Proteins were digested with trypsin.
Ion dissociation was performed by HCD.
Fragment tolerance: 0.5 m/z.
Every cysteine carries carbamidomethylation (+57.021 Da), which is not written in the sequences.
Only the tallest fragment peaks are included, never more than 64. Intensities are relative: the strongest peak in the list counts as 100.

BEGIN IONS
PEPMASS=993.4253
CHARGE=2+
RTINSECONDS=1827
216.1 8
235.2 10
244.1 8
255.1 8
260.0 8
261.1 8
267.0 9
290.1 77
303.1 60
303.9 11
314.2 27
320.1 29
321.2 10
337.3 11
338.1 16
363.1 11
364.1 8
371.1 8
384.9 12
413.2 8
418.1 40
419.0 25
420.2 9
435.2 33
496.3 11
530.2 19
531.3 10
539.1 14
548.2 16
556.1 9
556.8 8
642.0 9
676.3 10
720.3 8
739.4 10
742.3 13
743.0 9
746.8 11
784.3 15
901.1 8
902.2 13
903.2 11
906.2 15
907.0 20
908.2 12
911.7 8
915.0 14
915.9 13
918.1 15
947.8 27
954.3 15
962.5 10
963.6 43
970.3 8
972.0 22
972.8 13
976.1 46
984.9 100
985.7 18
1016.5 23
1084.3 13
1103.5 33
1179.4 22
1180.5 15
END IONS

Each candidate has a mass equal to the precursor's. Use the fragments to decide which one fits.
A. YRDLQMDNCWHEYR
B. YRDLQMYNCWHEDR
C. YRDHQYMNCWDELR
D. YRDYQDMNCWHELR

B fits best. Tally of matched b and y ions: 8 for A, 16 for B, 5 for C and 5 for D.

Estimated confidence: almost certain
Peak identities: y2 at 290.1, b2-NH3 at 303.1, b2 at 320.1, b3-NH3 at 418.1, b3 at 435.2, b4-H2O at 530.2, b4 at 548.2, y4 at 556.1, b5 at 676.3, y5 at 742.3, y6 at 902.2, b7 at 970.3, y8 at 1179.4, y8 13C at 1180.5